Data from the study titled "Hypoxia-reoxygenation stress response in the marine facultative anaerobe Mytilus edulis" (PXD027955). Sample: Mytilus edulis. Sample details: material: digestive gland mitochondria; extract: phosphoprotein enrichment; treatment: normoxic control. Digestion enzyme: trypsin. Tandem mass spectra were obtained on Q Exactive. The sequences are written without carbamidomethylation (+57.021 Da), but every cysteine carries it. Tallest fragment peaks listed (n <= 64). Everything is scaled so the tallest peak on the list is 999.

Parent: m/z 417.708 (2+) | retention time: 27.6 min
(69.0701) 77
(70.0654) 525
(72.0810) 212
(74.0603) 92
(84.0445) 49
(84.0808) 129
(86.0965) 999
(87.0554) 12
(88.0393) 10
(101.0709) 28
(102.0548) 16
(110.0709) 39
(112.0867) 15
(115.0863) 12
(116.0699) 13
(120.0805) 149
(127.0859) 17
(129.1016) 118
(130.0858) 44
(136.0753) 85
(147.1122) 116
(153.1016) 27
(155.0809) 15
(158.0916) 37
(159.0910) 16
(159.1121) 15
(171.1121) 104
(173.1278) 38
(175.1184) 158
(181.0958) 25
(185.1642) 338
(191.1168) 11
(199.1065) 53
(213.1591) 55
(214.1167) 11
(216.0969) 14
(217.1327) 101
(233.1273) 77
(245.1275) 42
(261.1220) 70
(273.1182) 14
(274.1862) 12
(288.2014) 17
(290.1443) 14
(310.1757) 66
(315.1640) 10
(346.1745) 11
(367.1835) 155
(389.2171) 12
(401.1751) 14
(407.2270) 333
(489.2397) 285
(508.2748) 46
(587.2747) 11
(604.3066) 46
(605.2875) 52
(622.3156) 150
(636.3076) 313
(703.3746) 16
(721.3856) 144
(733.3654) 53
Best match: TPFAQDR
Conf.: firm, 99%
PTMs: none
Molecular formula: C36H55N11O12
Calculated mass: 833.4032 Da
Explained intensity: 37%
Backbone bonds with an ion: 5 of 6
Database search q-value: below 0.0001
Neutral mass: 833.401 Da
Fragment ions:
(69.0701) 77 <n/a>
(70.0654) 525 <imm. P>
(72.0810) 212 <n/a>
(74.0603) 92 <a1>
(84.0445) 49 <imm. Q-NH3>
(84.0808) 129 <n/a>
(86.0965) 999 <n/a>
(87.0554) 12 <n/a>
(88.0393) 10 <imm. D>
(101.0709) 28 <imm. Q>
(102.0548) 16 <n/a>
(110.0709) 39 <n/a>
(112.0867) 15 <imm. R-NH3>
(115.0863) 12 <n/a>
(116.0699) 13 <n/a>
(120.0805) 149 <imm. F>
(127.0859) 17 <n/a>
(129.1016) 118 <n/a>
(130.0858) 44 <n/a>
(136.0753) 85 <n/a>
(147.1122) 116 <n/a>
(153.1016) 27 <n/a>
(155.0809) 15 <n/a>
(158.0916) 37 <y1-NH3>
(159.0910) 16 <n/a>
(159.1121) 15 <n/a>
(171.1121) 104 <a2>
(173.1278) 38 <n/a>
(175.1184) 158 <y1>
(181.0958) 25 <b2-H2O>
(185.1642) 338 <n/a>
(191.1168) 11 <n/a>
(199.1065) 53 <b2>
(213.1591) 55 <n/a>
(214.1167) 11 <n/a>
(216.0969) 14 <n/a>
(217.1327) 101 <n/a>
(233.1273) 77 <n/a>
(245.1275) 42 <n/a>
(261.1220) 70 <n/a>
(273.1182) 14 <y2-NH3>
(274.1862) 12 <n/a>
(288.2014) 17 <n/a>
(290.1443) 14 <y2>
(310.1757) 66 <n/a>
(315.1640) 10 <n/a>
(346.1745) 11 <b3>
(367.1835) 155 <y6 2+>
(389.2171) 12 <n/a>
(401.1751) 14 <y3-NH3>
(407.2270) 333 <n/a>
(489.2397) 285 <y4>
(508.2748) 46 <n/a>
(587.2747) 11 <n/a>
(604.3066) 46 <n/a>
(605.2875) 52 <n/a>
(622.3156) 150 <n/a>
(636.3076) 313 <y5>
(703.3746) 16 <n/a>
(721.3856) 144 <n/a>
(733.3654) 53 <y6>